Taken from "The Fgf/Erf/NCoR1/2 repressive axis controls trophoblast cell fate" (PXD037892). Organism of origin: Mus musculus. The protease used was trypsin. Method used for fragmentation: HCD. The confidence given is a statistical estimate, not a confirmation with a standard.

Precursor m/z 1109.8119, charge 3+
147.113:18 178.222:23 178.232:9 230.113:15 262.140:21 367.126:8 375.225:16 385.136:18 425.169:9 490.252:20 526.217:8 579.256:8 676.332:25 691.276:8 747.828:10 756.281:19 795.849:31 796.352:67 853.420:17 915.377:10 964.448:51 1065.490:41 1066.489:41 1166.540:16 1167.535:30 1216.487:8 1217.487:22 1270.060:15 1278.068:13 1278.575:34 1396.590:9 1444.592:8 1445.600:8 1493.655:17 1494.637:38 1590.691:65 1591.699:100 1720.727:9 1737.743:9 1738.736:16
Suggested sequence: EGDTQNEPSGEAHSLGQPPDDTPYEWDLDK
Reliability: strong, 90%
Elemental formula: C141H203N37O57
Calculated monoisotopic mass: 3326.4124 Da
Share of listed intensity explained: 57%
From protein: 17S U2 SnRNP complex component HTATSF1 (Htatsf1, Q8BGC0)
Position in protein: 28-57
Measured neutral mass: 3326.414 Da
Identified fragments: y(1) 147.113, y(2) 262.140, y(3) 375.225, b(4)-H2O 385.136, int PPDD 425.169, y(4) 490.252, int PPDDT 526.217, int PSGEAH 579.256, y(5) 676.332, int PYEWD 691.276, b(7)-H2O 756.281, y(13)++ 795.849, y(8) 1065.490, y(8) iso1 1066.489, y(9) 1166.540, y(11) 1396.590, y(12) 1493.655, y(13) 1590.691, y(13) iso1 1591.699, b(17) 1737.743, b(17) iso1 1738.736